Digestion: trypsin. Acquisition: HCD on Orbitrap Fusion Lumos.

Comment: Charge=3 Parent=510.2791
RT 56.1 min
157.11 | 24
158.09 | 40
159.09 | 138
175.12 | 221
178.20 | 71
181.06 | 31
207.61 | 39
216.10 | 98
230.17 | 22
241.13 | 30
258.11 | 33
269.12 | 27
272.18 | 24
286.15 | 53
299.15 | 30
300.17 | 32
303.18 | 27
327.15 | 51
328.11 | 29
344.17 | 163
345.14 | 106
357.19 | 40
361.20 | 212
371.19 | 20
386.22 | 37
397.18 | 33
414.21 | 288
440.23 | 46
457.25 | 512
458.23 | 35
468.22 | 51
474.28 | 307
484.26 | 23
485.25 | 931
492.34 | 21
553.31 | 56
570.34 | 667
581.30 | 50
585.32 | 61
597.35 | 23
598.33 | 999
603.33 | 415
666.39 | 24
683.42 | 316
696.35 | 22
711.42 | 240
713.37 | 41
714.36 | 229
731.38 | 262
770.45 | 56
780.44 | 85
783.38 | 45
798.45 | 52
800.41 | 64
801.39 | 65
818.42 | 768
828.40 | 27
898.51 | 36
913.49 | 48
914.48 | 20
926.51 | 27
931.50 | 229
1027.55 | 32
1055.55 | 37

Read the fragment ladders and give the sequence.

The 3+ precursor ion, m/z 510.2791, has neutral mass 1527.815 Da.

y-ion ladder, read starting at the C-terminus, from H2O plus a proton (19.018):
y1 175.12: +156.10 = R
y2 361.20: +186.08 = W
y3 474.28: +113.08 = L/I
y4 603.33: +129.05 = E
y5 731.38: +128.05 = Q
y6 818.42: +87.04 = S
y7 931.50: +113.08 = L/I
The last y ion falls 597.32 short of MH+, which corresponds to an unresolved gap

b series, read from the N-terminus, starting from a proton (1.007):
b2 286.15: +285.14 = possibly E + R, or V + W
b3 414.21: +128.06 = Q
b4 485.25: +71.04 = A
b5 598.33: +113.08 = L/I
b6 711.42: +113.09 = L/I
b7 798.45: +87.03 = S
b8 926.51: +128.06 = Q
b9 1055.55: +129.04 = E
Subtract the last b ion from the whole peptide (MH+, less water): 455.26 = an unresolved gap

Combined: <285.14>QALLSQELWR. These steps give only the mass of each gap. Mass does not tell L from I, so L stands for either.

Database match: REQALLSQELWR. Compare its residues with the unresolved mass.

285.14 = RE (calculated 285.144)
The whole peptide comes to 1527.816 Da, against 1527.815 measured.

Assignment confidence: 0.99
Annotated peaks: 175.12 y1, 361.20 y2, 474.28 y3, 603.33 y4, 731.38 y5, 818.42 y6, 931.50 y7, 286.15 b2, 414.21 b3, 207.61 b3 2+, 485.25 b4, 598.33 b5, 711.42 b6, 798.45 b7, 926.51 b8, 1055.55 b9, 157.11 y1-H2O, 158.09 y1-NH3, 344.17 y2-NH3, 457.25 y3-NH3, 585.32 y4-H2O, 713.37 y5-H2O, 714.36 y5-NH3, 357.19 y5-H2O 2+, 800.41 y6-H2O, 801.39 y6-NH3, 913.49 y7-H2O, 914.48 y7-NH3, 1027.55 y8-NH3, 269.12 b2-NH3, 397.18 b3-NH3, 468.22 b4-NH3, 581.30 b5-NH3, 780.44 b7-H2O, 386.22 a3, 570.34 a5, 683.42 a6, 770.45 a7, 898.51 a8, 216.10 SQ internal, 258.11 EQ internal, 272.18 LW-CO internal, 300.17 LW internal, 345.14 SQE internal, 371.19 QEL internal, 458.23 LSQE internal, 159.09 imm. W